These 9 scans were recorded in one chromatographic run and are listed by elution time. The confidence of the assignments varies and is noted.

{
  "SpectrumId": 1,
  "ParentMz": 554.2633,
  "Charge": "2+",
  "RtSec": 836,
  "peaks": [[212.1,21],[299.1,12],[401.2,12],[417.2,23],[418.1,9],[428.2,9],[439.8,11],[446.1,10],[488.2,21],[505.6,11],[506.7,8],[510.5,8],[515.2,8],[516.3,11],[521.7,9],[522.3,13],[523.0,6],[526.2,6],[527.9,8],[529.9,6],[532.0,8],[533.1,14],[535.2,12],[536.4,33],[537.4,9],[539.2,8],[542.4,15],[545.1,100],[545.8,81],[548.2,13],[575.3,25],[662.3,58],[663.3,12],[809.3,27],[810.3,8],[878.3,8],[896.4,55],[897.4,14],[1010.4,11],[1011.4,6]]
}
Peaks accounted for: b2 = 212.1; b3 = 299.1; y4 = 417.2; b4-H2O = 428.2; y9-H2O++ = 439.8; b4 = 446.1; y5 = 488.2; b5-H2O = 515.2; b5 = 533.1; p-H2O++ = 545.1; y6 = 575.3; y7 = 662.3; y7 M+1 = 663.3; y8 = 809.3; y8 M+1 = 810.3; y9-H2O = 878.3; y9 = 896.4; y9 M+1 = 897.4; y10 = 1010.4; y10 M+1 = 1011.4
Rank 1: PNSFSSAGGQR
P(correct): 0.99

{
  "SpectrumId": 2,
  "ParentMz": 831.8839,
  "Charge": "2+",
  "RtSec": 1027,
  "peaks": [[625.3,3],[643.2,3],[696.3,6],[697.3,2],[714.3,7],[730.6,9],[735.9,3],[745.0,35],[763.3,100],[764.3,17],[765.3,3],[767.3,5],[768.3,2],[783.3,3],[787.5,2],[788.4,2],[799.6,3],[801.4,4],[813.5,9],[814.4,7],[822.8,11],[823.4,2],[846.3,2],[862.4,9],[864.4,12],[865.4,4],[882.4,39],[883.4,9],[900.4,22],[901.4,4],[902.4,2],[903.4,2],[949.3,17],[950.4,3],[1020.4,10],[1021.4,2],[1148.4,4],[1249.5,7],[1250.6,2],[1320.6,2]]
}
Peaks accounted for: b7 = 643.2; b8 = 714.3; y15++ = 745.0; y7 = 763.3; y7 M+1 = 764.3; b9-H2O = 783.3; b9 = 801.4; p-H2O++ = 822.8; y8 = 862.4; b10-H2O = 882.4; b10 = 900.4; b10 M+1 = 901.4; y9 = 949.3; y9 M+1 = 950.4; y10 = 1020.4; y10 M+1 = 1021.4; y11 = 1148.4; y12 = 1249.5; y12 M+1 = 1250.6; y13 = 1320.6
Rank 1: SSPAATQASVPDDSSSR
P(correct): 0.99

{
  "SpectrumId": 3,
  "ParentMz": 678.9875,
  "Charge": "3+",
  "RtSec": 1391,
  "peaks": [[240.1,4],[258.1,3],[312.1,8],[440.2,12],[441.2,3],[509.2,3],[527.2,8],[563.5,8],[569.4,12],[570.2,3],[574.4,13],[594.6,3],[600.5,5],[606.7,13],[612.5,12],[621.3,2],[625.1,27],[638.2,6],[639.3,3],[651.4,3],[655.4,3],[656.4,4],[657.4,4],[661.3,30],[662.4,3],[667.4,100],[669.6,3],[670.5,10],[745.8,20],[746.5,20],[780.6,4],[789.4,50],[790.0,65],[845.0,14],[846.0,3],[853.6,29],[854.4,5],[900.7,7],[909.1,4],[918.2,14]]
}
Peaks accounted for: -
Rank 1: no reliable match

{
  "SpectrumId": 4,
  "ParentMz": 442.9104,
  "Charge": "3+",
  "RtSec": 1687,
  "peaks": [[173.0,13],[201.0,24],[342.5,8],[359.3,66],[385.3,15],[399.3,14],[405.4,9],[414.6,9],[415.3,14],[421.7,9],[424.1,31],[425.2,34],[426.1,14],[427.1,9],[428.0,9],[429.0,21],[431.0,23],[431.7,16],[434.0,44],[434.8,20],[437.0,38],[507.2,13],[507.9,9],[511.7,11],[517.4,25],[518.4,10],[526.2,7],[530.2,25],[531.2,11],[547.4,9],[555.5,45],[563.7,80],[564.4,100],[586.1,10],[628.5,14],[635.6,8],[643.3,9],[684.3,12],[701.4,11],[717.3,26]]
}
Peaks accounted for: a2 = 173.0; b2 = 201.0; b7++ = 399.3; y3 = 431.0; p-H2O+++ = 437.0; y8++ = 507.2; b9++ = 517.4; y4 = 530.2; y4 M+1 = 531.2; y9++ = 563.7; y10++ = 628.5; y5 = 643.3; b6 = 684.3
Rank 1: AELNKQIVHFQ
P(correct): 0.99

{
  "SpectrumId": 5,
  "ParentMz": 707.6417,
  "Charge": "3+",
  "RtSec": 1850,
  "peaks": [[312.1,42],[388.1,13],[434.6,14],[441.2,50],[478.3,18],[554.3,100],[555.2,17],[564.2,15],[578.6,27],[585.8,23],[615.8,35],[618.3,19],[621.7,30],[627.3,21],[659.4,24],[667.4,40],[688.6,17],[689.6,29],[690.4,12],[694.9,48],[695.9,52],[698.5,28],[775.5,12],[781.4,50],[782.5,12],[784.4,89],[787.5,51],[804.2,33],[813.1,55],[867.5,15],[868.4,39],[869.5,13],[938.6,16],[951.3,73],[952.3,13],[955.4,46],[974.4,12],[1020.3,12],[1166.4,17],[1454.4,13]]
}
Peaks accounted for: y2 = 312.1; b3 = 388.1; y3 = 441.2; y8++ = 478.3; y4 = 554.3; y4 M+1 = 555.2; y15+++ = 578.6; y10++ = 585.8; b11-H2O++ = 618.3; y16+++ = 621.7; b11++ = 627.3; y11++ = 659.4; y5 = 667.4; y12++ = 694.9; b14-H2O++ = 775.5; y6 = 781.4; y6 M+1 = 782.5; b14++ = 784.4; y14++ = 787.5; b7 = 804.2; y15++ = 867.5; y7 = 868.4; y7 M+1 = 869.5; b8 = 951.3; b8 M+1 = 952.3; y8 = 955.4; b17++ = 974.4; b9-H2O = 1020.3; b10 = 1166.4; b13 = 1454.4
Rank 1: C[Pyro-carbamidomethyl]DEC[Carbamidomethyl]GKAFSQSSNLIEHR
P(correct): 0.70

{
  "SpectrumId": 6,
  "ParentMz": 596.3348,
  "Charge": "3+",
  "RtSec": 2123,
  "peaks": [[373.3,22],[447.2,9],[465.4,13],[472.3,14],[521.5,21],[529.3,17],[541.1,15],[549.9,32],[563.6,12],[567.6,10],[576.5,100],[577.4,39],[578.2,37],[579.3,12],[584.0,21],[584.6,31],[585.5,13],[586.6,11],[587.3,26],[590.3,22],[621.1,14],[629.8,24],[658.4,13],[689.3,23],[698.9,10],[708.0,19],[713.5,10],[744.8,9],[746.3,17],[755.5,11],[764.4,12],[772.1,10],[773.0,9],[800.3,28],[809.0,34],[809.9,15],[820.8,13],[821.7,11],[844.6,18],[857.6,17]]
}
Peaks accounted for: y3 = 373.3; y4 = 472.3; y10++ = 521.5; b5 = 529.3; y11++ = 549.9; y12++ = 629.8; b13++ = 658.4; b6 = 689.3; b14++ = 708.0; y6 = 713.5; y14++ = 744.8; b7 = 746.3; b15-H2O++ = 755.5; b15++ = 764.4; y15++ = 809.0; y16++ = 844.6; y8 = 857.6
Rank 1: VAKMVC[Carbamidomethyl]GPSGSQLVLLK
P(correct): 0.99

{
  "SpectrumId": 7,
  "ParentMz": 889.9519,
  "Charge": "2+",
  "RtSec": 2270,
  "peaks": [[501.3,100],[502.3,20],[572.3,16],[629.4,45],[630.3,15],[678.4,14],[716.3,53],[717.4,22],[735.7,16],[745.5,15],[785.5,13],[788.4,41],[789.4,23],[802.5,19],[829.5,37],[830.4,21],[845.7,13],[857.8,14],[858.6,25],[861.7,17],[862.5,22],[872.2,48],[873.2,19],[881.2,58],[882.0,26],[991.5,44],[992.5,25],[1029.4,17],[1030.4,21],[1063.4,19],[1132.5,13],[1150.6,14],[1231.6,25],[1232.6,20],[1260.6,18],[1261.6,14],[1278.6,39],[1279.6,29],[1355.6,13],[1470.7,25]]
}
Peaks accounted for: y5 = 501.3; y5 M+1 = 502.3; y6 = 572.3; y7 = 629.4; y7 M+1 = 630.3; y8 = 716.3; y8 M+1 = 717.4; y9 = 829.5; y9 M+1 = 830.4; p-H2O++ = 881.2; b10 = 1063.4; b11-H2O = 1132.5; b11 = 1150.6; y13 = 1231.6; y13 M+1 = 1232.6; b13-H2O = 1260.6; b13-H2O M+1 = 1261.6; b13 = 1278.6; b13 M+1 = 1279.6
Rank 1: LSM[Oxidation]SLSSDILSGAPTAGR
P(correct): 0.90

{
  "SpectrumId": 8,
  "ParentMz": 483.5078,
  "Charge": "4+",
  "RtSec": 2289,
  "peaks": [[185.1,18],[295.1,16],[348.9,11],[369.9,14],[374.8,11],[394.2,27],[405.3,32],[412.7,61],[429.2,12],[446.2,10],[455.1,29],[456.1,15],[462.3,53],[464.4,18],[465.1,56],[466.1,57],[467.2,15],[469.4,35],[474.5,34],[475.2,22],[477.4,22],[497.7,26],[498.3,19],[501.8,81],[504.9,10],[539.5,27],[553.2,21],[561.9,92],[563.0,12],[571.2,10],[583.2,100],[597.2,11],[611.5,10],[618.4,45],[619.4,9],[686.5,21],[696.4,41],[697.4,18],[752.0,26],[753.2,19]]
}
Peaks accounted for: b2 = 185.1; y11+++ = 412.7; b4 = 429.2; y8++ = 462.3; b9++ or y13+++ = 469.4; y9++ = 497.7; y14+++ = 501.8; b10++ = 504.9; y15+++ = 539.5; y10++ = 561.9; y16+++ = 583.2; b6 = 597.2; y11++ = 618.4; b7 = 696.4; b7 M+1 = 697.4; y14++ = 752.0
Rank 1: ALMLPAVLQAPGNHQHPH
P(correct): 0.99

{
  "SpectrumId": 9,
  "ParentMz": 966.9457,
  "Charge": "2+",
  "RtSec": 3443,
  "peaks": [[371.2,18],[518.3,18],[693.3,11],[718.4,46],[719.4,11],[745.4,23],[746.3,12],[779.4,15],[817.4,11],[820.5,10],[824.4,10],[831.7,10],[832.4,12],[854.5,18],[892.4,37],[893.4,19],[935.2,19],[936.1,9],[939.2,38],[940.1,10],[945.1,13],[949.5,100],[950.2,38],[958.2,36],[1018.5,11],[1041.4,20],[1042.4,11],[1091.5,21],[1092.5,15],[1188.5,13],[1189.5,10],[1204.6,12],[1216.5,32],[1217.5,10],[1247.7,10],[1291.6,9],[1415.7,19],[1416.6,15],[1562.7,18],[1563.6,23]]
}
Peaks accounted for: y3 = 371.2; y4 = 518.3; y6 = 745.4; y6 M+1 = 746.3; b7-H2O = 824.4; y7 = 892.4; y7 M+1 = 893.4; p-H2O++ = 958.2; b9 = 1041.4; b9 M+1 = 1042.4; y9 = 1091.5; y9 M+1 = 1092.5; b10 = 1188.5; b10 M+1 = 1189.5; y10 = 1204.6; y11 = 1291.6; b12 = 1415.7; b12 M+1 = 1416.6; b13 = 1562.7
Rank 1: AFYEMSLQAFNIFSQH
P(correct): 0.90

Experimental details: Sample details: run type: standard; material: synthetic tryptic peptide pool. Fragmentation: CID; instrument: Orbitrap Fusion ETD. Fragment m/z values are accurate only to about 0.5. No biological sample was used; the peptides were synthesised.